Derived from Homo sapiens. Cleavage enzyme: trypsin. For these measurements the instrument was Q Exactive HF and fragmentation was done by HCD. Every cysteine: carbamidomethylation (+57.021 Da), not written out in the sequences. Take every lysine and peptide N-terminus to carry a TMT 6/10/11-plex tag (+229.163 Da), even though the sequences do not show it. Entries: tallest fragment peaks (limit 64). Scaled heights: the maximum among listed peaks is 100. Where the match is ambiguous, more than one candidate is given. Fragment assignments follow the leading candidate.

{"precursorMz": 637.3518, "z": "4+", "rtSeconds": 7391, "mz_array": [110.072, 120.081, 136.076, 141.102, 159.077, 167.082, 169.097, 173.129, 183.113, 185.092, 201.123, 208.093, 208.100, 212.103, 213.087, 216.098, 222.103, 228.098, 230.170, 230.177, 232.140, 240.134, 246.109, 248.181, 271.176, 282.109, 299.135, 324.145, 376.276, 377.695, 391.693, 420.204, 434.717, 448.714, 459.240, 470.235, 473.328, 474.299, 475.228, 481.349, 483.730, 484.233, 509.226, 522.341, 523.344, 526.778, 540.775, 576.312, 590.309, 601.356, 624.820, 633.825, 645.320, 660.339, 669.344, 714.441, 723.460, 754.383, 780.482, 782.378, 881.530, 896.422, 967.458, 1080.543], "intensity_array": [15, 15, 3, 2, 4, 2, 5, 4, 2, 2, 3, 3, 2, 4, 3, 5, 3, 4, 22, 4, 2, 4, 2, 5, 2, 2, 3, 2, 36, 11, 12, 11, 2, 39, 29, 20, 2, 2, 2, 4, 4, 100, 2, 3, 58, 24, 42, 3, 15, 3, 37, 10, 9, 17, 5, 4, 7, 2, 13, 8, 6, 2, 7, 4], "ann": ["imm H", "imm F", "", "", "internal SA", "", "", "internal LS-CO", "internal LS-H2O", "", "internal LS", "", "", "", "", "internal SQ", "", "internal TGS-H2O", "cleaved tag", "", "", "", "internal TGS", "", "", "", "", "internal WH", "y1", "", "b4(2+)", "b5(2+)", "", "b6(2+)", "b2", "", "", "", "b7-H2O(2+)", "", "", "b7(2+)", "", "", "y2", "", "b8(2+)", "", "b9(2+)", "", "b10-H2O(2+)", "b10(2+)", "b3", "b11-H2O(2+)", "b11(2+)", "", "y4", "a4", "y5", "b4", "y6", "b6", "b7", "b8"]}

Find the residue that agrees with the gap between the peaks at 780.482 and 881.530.
It works out to 101.048, which fits threonine (T) (residue mass 101.048).

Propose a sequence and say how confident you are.
NDWHGGAIVSALSQTGSLFK
Reliability: 99%

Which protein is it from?
Small ribosomal subunit protein mS29 (DAP3, P51398), residues 299 to 318.

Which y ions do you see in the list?
y1, y2, y4, y5 and y6.

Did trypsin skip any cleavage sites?
No missed cleavages.

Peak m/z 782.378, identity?
m/z 782.378: b4, the first 4 residues (NDWH), charge 1+.